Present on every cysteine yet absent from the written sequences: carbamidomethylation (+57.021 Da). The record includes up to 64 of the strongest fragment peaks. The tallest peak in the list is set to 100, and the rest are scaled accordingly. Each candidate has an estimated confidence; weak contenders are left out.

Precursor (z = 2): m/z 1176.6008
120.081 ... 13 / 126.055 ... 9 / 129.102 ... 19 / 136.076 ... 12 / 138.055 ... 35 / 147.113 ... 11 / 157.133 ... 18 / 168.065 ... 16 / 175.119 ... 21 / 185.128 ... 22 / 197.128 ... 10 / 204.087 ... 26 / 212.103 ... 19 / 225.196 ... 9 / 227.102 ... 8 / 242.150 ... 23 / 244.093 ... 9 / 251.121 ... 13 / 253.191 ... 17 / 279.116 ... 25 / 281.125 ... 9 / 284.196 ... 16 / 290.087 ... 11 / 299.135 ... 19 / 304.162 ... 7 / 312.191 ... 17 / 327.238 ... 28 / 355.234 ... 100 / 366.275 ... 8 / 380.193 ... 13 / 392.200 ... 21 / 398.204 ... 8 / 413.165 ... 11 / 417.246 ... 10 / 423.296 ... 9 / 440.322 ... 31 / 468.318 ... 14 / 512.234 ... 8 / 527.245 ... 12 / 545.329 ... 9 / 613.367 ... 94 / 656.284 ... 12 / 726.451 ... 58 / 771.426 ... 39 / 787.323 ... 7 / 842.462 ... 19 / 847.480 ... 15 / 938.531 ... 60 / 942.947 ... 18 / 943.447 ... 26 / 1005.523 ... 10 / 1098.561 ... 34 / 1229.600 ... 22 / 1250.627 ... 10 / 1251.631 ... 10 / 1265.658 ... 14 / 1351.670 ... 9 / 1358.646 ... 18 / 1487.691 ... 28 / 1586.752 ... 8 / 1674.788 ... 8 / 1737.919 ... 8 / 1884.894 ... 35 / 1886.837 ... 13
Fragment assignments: y_1 175.119; y_2 304.162; y_3 417.246; y_5 613.367; y_6 726.451; y_8 938.531; y_9 1098.561; y_10 1229.600; y_11 1358.646; y_12 1487.691; y_13 1586.752; y_16 1884.894; y_16²⁺ 942.947; b_2 185.128; b_4 355.234; b_5 468.318; a_2 157.133; a_4 327.238; a_5 440.322; internal PV 197.128; internal PN 212.103; internal PNS-H2O 281.125; internal ILG 284.196; internal PNS 299.135; internal PNSV 398.204; internal IPVL 423.296; internal PNSVE 527.245; internal PNSVEE 656.284; y_16²⁺ isotope 943.447
Putative IDs:
* AILGLPNSVEEMCPDIPVLER 98%
Mods: only the fixed ones
Formula: C102H170N26O33S2
Monoisotopic mass: 2351.1865 Da
Error: +0.2 ppm
Intensity explained: 60%
Bond coverage: 14 of 20
Protein: Ryanodine receptor 1 (Ryr1, E9PZQ0)
Location: 3229-3249
Species: Mus musculus
Residues whose order the peaks leave open: A1-I2, L3-G4, P6-S8, P14-D15, P17-V18

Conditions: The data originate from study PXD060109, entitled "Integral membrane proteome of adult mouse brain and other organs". The sample was sourced from Mus musculus. Conditions of this sample: genotype: wild type; material: skeletal muscle; extract: integral membrane fraction (carbonate-extracted); time: adult. Protease used: trypsin.